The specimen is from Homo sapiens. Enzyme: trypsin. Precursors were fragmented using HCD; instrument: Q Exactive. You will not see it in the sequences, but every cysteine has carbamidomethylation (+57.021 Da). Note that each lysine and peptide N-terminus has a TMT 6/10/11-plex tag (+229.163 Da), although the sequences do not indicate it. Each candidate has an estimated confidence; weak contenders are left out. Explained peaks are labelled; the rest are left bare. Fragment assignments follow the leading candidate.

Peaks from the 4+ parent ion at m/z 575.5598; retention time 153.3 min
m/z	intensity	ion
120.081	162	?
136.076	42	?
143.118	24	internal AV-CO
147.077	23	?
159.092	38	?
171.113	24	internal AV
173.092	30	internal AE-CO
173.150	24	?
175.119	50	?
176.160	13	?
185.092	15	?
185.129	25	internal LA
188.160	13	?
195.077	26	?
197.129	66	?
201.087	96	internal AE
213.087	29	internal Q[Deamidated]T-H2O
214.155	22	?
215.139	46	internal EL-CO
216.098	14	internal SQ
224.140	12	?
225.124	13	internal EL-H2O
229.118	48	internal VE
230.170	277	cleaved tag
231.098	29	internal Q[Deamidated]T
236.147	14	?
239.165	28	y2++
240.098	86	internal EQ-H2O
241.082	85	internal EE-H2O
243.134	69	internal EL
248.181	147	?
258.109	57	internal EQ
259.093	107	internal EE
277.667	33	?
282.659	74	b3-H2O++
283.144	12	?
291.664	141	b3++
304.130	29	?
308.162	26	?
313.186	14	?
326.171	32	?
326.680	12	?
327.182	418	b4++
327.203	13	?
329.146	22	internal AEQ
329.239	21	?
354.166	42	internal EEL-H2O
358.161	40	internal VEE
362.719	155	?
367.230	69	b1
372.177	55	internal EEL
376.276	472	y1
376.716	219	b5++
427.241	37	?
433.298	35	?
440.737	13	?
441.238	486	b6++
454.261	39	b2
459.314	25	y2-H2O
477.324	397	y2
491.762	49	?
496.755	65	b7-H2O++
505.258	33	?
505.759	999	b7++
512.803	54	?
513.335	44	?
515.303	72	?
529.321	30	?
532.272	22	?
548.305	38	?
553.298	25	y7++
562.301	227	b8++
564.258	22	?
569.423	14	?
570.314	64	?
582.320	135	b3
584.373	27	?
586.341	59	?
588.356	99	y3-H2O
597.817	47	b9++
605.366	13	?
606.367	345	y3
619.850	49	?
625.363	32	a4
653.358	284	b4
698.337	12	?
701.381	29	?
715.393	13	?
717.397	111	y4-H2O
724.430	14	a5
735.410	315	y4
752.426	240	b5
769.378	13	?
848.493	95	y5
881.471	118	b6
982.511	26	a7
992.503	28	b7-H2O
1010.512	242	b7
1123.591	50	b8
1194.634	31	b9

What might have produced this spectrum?
HSQAVEELAEQLEQ[Deamidated]TK [99%]